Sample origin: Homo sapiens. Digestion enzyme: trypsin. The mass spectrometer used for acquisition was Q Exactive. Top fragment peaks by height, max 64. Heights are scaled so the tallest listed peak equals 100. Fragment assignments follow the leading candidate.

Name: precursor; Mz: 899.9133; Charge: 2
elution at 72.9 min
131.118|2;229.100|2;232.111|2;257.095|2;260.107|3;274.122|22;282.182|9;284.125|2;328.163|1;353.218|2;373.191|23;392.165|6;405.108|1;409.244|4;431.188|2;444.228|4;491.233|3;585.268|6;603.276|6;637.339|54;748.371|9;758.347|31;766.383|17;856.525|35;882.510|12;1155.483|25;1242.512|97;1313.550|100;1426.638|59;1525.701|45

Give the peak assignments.
409.244 (y3) | 637.339 (y5) | 766.383 (y6) | 1155.483 (y9) | 1242.512 (y10) | 1313.550 (y11) | 1426.638 (y12) | 1525.701 (y13) | 274.122 (b2) | 373.191 (b3) | 748.371 (y6-H2O) | 229.100 (PM internal) | 232.111 (C[+57.0215]V-CO internal) | 260.107 (C[+57.0215]V internal) | 392.165 (PMY internal) | 405.108 (C[+57.0215]DE internal) | 444.228 (C[+57.0215]VLA internal) | 491.233 (PMYV internal)

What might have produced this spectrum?
LC[+57.0215]VLASNC[+57.0215]DEPMYVK
Estimated probability: 99%

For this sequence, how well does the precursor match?
Expected m/z 899.9123; deviation +1.2 ppm.